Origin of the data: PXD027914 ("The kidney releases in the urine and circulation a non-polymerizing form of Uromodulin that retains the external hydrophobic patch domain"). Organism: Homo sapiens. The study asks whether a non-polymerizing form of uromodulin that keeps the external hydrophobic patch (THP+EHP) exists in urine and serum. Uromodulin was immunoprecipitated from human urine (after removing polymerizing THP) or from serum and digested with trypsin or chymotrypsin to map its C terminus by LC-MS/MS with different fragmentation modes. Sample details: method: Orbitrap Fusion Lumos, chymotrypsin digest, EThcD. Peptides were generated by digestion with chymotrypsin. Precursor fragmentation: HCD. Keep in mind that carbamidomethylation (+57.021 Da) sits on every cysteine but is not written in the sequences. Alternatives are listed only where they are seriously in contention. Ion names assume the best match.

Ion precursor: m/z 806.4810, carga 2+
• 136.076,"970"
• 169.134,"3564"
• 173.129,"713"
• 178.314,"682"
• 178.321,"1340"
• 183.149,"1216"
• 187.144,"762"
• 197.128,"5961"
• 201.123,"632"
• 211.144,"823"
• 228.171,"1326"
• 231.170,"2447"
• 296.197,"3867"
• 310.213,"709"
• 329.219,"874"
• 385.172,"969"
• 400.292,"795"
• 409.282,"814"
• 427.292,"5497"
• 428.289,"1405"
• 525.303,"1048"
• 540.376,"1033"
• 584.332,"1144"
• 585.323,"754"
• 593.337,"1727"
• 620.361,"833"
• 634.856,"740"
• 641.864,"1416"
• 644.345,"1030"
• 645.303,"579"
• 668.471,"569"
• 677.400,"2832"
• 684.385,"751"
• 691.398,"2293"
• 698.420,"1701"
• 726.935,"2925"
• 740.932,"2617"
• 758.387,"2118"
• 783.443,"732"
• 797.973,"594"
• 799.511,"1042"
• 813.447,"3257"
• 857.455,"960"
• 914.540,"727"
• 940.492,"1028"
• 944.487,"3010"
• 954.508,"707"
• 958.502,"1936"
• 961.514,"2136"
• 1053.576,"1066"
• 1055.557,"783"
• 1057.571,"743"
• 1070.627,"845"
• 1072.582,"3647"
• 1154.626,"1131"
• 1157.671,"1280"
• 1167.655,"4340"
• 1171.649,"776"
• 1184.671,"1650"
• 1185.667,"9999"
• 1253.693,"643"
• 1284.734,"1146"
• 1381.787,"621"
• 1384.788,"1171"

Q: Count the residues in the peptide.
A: It has 15 residues.

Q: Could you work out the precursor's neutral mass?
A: 1610.947 Da. Working: subtract the proton mass 1.00728 from the m/z, then multiply by 2.

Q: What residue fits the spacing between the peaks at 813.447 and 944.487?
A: The spacing of 131.040 matches methionine (M), whose residue mass is 131.040.

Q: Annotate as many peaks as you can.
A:
231.170  y_2 +VL
427.292  y_4 +PV
540.376  y_5 +L
668.471  y_6 +K
799.511  y_7 +M
914.540  y_8 +D
1070.627  y_10 +GV
1184.671  y_11 +N
1384.788  y_13 +TV
228.171  b_2 +KV
329.219  b_3 +T
428.289  b_4 +V
698.420  b_7 +NGV
813.447  b_8 +D
944.487  b_9 +M
1072.582  b_10 +K
1185.667  b_11 +L
593.337  b_11(2+)
641.864  b_12(2+) +P
1381.787  b_13 +V
691.398  b_13(2+)
740.932  b_14(2+) +V
409.282  y_4-H2O
684.385  y_13-NH3(2+)
211.144  b_2-NH3
525.303  b_5-NH3
1055.557  b_10-NH3
1167.655  b_11-H2O
584.332  b_11-H2O(2+)
400.292  a_4
1157.671  a_11
797.973  p-NH3(2+)
169.134  int PV-CO
173.129  int VT-CO
197.128  int PV
201.123  int VT
296.197  int PVV
310.213  int LPV

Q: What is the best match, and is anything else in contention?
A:
* KVTVNGVDMKLPVVL | 0.99